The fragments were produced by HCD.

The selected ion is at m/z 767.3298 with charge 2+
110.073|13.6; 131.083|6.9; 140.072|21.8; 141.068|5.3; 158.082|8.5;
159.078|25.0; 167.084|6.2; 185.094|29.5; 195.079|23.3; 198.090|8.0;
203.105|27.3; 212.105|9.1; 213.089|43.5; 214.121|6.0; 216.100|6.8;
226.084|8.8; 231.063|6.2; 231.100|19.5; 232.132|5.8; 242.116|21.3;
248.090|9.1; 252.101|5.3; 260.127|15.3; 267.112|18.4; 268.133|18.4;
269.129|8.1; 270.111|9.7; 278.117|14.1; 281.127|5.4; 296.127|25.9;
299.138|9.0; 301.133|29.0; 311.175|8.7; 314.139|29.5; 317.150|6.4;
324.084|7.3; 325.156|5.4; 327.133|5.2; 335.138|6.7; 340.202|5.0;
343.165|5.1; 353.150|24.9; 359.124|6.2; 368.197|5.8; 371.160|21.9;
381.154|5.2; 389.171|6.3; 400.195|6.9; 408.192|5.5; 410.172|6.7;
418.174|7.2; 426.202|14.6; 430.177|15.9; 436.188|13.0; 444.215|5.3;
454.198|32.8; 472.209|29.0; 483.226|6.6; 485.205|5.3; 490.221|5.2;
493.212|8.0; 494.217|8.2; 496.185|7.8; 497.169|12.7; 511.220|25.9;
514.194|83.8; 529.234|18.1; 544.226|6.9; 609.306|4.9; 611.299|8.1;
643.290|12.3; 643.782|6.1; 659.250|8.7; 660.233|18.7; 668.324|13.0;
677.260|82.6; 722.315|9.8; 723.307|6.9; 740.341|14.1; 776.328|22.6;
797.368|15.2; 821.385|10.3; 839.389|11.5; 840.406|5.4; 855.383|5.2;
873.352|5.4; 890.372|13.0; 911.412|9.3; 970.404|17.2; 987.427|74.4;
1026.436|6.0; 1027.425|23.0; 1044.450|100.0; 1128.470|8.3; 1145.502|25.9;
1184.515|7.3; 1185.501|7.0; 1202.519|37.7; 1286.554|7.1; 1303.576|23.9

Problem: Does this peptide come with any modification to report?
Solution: Nope.

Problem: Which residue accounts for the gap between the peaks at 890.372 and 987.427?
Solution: Gap of 97.055 observed, consistent with residue mass 97.053 for proline (P).

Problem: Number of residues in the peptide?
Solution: 14 residues in total.

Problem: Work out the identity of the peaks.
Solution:
  248.090 y2
  514.194 y4
  677.260 y5
  776.328 y6
  890.372 y7
  987.427 y8
  494.217 y8^2
  1044.450 y9
  1145.502 y10
  1202.519 y11
  1303.576 y12
  231.100 b2
  389.171 b4
  490.221 b5
  231.063 y2-NH3
  359.124 y3-H2O
  496.185 y4-H2O
  497.169 y4-NH3
  659.250 y5-H2O
  660.233 y5-NH3
  873.352 y7-NH3
  970.404 y8-NH3
  1026.436 y9-H2O
  1027.425 y9-NH3
  1128.470 y10-NH3
  1184.515 y11-H2O
  1185.501 y11-NH3
  213.089 b2-H2O
  314.139 b3-H2O
  371.160 b4-H2O
  472.209 b5-H2O
  529.234 b6-H2O
  203.105 a2
  131.083 TG-CO internal
  141.068 TG-H2O internal
  159.078 TG internal
  198.090 GTG-H2O internal
  212.105 PN internal
  214.121 NV internal
  216.100 GTG internal
  242.116 TTG-H2O internal
  260.127 TTG internal
  267.112 HE internal
  269.129 GPN internal
  301.133 YH internal
  311.175 PNV internal
  317.150 TGTG internal
  368.197 GPNV internal
  381.154 HEN internal
  430.177 YHE internal
  611.299 PNVYH internal
  740.341 PNVYHE internal
  110.073 immonium H

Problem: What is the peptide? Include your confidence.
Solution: {"ETTGTGPNVYHEND": 0.99}

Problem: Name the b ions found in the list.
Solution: b2, b4 and b5.

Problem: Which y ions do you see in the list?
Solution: y2, y4, y5, y6, y7, y8, y9, y10, y11 and y12.

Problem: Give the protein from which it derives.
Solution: Vacuolar protein sorting-associated protein 26B (VPS26B, Q4G0F5), residues 213 to 226.

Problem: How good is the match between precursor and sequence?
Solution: The theoretical value, m/z 767.3262, yields a relative error of +4.6 ppm.